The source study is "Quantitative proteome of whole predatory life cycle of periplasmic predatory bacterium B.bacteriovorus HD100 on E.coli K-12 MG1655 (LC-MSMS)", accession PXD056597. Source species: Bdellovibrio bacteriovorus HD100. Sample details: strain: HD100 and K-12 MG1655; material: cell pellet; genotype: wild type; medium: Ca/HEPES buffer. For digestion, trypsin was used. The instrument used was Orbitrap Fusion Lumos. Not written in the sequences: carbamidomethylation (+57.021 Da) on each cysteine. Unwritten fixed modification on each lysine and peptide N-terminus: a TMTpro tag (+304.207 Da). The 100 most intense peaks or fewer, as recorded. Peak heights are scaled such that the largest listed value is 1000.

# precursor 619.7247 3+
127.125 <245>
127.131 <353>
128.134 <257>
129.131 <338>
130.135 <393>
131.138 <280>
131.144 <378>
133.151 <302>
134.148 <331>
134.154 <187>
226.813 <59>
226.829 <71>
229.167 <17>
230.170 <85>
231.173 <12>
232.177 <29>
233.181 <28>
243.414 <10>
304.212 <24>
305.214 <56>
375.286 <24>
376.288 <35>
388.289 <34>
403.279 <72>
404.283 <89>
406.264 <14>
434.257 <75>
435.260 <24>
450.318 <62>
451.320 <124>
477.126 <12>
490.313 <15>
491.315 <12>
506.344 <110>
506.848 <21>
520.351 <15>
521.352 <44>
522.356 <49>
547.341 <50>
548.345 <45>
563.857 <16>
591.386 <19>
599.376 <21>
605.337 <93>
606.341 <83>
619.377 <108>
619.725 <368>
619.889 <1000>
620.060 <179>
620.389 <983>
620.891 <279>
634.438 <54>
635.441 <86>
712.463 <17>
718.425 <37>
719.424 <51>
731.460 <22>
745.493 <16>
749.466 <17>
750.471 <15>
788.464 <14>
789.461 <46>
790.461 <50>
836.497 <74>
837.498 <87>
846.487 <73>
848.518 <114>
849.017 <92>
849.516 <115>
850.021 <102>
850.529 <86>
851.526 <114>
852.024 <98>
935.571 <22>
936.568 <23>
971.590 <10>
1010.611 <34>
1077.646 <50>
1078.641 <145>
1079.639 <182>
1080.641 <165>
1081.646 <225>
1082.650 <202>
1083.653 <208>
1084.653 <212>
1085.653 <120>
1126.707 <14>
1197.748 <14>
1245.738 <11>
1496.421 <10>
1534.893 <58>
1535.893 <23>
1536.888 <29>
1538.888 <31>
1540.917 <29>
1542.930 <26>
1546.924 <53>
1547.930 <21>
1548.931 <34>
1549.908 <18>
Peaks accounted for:
- reporter, 127.125
- reporter, 127.131
- reporter, 128.134
- reporter, 129.131
- reporter, 130.135
- reporter, 131.138
- reporter, 131.144
- reporter, 133.151
- reporter, 134.148
- reporter, 134.154
- tag ion, 305.214
- a(1), 406.264
- b(1), 434.257
- b(1) M+1, 435.260
- y(1), 451.320
- y(4)++, 506.344
- y(4)++ M+1, 506.848
- b(2), 547.341
- y(5)++, 563.857
- y(6)++, 599.376
- precursor+++, 619.725
- precursor+++ M+1, 620.060
- y(8)++, 712.463
- b(4), 731.460
- b(5), 846.487
- y(5), 1126.707
- y(6), 1197.748
Shortlist:
- EIIADGAKK	strong, 90%
Molecular formula: C65[13C]21H148N14[15N]6O23 | Precursor error: -1.6 ppm | Intensity explained: 39% | Bonds covered: 6 of 8 | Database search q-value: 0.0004 | Source protein: enoyl-CoA hydratase (Bd1836, Q6MM12) | Position in protein: 202-210 | Precursor neutral mass: 1856.152 Da | Residues the ladder does not order: G6-K8